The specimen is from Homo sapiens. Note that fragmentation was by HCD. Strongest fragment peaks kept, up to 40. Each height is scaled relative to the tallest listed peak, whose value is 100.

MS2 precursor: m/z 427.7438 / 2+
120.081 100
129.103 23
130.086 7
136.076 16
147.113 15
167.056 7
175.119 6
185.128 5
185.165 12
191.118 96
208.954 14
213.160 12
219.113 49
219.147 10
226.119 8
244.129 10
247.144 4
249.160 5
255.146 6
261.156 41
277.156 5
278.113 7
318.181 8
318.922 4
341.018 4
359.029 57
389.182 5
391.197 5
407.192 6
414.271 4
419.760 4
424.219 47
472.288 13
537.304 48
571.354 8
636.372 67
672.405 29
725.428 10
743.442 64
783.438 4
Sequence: AFVLYNK, probability 99%
PTMs: none
Elemental formula: C42H63N9O10
Calculated mass: 853.4698 Da
Cleavages seen: 6 of 6
Protein match: AMSH-like protease (STAMBPL1, Q96FJ0)
Position in protein: 74-80
Protein's organism: Homo sapiens
What each peak is:
120.081 100 F immonium
129.103 23 y1-H2O+
130.086 7 y1-NH3+
136.076 16 Y immonium
147.113 15 y1+
167.056 7 ?
175.119 6 ?
185.128 5 ?
185.165 12 internal-VL-CO
191.118 96 a2+
208.954 14 ?
213.160 12 internal-VL
219.113 49 b2+
219.147 10 internal-FV-CO
226.119 8 ?
244.129 10 y2-NH3+
247.144 4 internal-FV
249.160 5 internal-LY-CO
255.146 6 ?
261.156 41 y2+
277.156 5 internal-LY
278.113 7 internal-YN
318.181 8 b3+
318.922 4 ?
341.018 4 ?
359.029 57 ?
389.182 5 ?
391.197 5 internal-LYN
407.192 6 y3-NH3+
414.271 4 ?
419.760 4 ?
424.219 47 y3+
472.288 13 ?
537.304 48 y4+
571.354 8 ?
636.372 67 y5+
672.405 29 ?
725.428 10 ?
743.442 64 ?
783.438 4 y6+